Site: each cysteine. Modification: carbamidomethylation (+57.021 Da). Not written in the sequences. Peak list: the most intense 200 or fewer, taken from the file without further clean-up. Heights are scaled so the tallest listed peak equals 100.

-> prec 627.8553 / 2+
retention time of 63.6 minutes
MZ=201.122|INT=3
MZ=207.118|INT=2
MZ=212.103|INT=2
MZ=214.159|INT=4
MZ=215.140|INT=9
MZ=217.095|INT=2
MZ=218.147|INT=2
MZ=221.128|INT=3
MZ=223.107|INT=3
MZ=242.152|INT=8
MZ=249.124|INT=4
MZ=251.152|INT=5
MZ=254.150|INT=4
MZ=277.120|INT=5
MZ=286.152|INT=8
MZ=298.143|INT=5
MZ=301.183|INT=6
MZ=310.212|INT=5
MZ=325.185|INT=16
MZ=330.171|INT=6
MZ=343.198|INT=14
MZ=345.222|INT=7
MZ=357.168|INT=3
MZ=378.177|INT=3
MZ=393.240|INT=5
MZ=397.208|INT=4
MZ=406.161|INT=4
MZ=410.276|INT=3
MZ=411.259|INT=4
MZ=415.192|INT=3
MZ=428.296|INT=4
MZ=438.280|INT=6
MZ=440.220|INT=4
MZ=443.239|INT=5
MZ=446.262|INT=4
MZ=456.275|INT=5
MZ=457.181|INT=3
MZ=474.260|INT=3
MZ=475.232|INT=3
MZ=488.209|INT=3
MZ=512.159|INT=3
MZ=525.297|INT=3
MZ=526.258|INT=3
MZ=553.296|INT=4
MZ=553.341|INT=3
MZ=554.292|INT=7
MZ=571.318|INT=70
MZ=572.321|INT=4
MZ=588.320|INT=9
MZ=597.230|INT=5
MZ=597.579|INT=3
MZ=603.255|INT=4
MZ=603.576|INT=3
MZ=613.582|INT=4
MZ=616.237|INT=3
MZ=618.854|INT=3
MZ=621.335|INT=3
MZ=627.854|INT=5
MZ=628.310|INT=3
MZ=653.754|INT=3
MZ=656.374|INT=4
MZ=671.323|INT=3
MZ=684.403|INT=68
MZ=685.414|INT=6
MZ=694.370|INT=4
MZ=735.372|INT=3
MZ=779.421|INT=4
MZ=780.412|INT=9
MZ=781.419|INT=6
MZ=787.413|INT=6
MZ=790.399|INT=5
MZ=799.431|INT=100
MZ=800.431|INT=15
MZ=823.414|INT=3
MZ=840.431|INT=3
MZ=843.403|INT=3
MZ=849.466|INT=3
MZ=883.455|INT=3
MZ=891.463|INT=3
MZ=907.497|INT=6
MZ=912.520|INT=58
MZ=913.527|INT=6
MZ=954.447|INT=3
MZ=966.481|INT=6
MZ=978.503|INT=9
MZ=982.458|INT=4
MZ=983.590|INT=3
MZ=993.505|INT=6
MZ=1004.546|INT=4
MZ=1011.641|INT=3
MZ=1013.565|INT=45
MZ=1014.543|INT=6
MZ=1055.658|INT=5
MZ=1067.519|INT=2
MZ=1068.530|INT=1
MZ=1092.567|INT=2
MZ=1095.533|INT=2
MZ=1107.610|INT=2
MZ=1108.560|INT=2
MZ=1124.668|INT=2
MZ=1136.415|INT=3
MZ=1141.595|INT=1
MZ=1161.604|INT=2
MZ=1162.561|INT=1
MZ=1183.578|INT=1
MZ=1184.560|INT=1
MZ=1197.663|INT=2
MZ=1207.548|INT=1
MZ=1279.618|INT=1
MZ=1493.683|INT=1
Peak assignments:
345.222,y3+
474.260,y4+
799.431,y7+
912.520,y8+
1013.565,y9+
242.152,b3+
343.198,b4+
456.275,b5+
571.318,b6+
684.403,b7+
554.292,y5-NH3+
325.185,b4-H2O+
438.280,b5-H2O+
553.296,b6-H2O+
214.159,a3+
618.854,precursor-H2O++
627.854,precursor++
215.140,int LT
298.143,int PEA
397.208,int PEAV
572.321,b6+ M+1
800.431,y7+ M+1
913.527,y8+ M+1
Rank 1: AGLTLDLPEAVR, secure, 99%
Modified residues: none | Calculated mass: 1253.6980 Da | Precursor mass error: -1.5 ppm | Explained intensity: 60% | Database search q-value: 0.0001

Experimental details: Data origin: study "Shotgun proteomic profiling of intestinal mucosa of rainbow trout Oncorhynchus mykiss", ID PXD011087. The sample derives from Oncorhynchus mykiss. Sample details: material: posterior intestinal mucosa; treatment: Yersinia ruckeri biotype 1 (CSF007-82) bath exposure; time: 3 days post exposure; extract: FASP tryptic digest. Digestion: trypsin. Instrument: TripleTOF 5600.